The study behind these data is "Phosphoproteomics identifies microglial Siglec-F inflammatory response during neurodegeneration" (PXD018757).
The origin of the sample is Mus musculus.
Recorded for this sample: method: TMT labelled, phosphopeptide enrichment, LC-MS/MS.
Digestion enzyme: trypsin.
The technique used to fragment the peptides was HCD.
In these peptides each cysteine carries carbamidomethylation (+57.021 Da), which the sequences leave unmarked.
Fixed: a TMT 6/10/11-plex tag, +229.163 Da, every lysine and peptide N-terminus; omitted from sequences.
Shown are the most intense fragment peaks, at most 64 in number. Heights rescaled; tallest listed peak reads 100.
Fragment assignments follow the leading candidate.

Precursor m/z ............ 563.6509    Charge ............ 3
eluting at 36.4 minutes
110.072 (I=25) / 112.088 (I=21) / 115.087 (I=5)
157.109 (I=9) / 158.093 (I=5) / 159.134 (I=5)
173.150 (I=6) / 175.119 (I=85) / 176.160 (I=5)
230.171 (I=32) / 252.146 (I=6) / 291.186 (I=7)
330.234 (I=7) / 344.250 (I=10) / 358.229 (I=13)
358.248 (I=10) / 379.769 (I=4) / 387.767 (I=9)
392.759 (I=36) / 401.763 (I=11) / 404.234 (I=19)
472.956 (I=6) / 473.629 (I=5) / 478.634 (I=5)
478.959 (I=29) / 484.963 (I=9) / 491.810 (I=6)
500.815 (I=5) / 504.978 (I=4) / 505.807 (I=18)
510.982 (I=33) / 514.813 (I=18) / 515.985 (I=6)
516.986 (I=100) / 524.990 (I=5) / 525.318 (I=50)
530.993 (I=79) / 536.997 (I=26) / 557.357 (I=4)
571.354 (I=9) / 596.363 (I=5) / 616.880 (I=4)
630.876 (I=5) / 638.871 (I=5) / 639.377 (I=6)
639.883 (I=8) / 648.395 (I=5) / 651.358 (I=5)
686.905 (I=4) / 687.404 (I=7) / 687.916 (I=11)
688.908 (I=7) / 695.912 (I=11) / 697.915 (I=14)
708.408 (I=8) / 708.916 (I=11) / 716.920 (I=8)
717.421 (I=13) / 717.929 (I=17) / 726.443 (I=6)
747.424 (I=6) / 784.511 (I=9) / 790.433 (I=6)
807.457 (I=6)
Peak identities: 175.119 y1; 291.186 y4++; 807.457 y6; 404.234 y6++; 358.229 b1; 358.248 b2++; 157.109 y1-H2O; 158.093 y1-NH3; 790.433 y6-NH3; 784.511 b3-H3PO4; 392.759 b3-H3PO4++; 505.807 b5-H3PO4++; 630.876 b7-H3PO4++; 330.234 a1; 530.993 parent-H3PO4+++; 110.072 H immonium; 112.088 R-NH3 immonium; 230.171 whole tag
Sequences that fit:
#1 QKS(ph)PEIHRR (confidence 0.99)
Mods: phosphorylation on S3 | Chemical formula: C64[13C]8H124N21[15N]2O21P | Mass error: +1.2 ppm | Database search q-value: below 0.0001 | Protein match: Bcl-2-associated transcription factor 1 (Bclaf1, Q8K019) | Residues: 644-652 | Taxon: Mus musculus | Stretches of unproven order: P4-E5, I6-R8